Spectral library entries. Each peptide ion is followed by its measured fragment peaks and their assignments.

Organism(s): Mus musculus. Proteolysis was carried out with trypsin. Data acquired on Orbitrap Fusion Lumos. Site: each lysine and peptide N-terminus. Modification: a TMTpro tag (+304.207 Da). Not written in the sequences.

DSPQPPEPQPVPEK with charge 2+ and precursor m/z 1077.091
112.569	2	?
113.400	2	?
178.298	3	?
185.194	3	?
226.117	7	int PQ
230.169	10	?
233.179	4	?
291.564	3	?
305.213	5	whole tag
324.154	9	int PPE
332.410	3	?
335.212	3	?
366.295	3	?
374.985	3	?
388.286	4	?
419.204	3	?
420.240	29	b1
422.239	5	int PQPV
451.318	24	y1
465.109	3	?
466.573	3	?
507.272	24	b2
511.463	3	?
521.269	5	?
549.264	16	int PQPPE
621.352	4	?
666.374	4	?
676.411	4	?
677.413	100	y3
677.480	5	?
704.388	19	a4
717.390	8	?
732.382	74	b4
737.512	4	?
745.386	19	?
793.480	7	?
829.435	5	b5
873.532	27	y5
938.810	4	?
971.479	5	?
984.569	5	y6-NH3
1027.531	8	a7
1055.531	16	b7
1098.644	23	y7
1262.649	5	?
1263.615	4	b9-NH3
1264.658	4	?
1266.672	4	?
1280.633	10	b9
1324.728	5	y9
1421.790	59	y10
1429.401	3	?
1448.768	4	a11
1476.756	6	b11
1993.029	5	?
1997.049	5	?
Probability: 0.99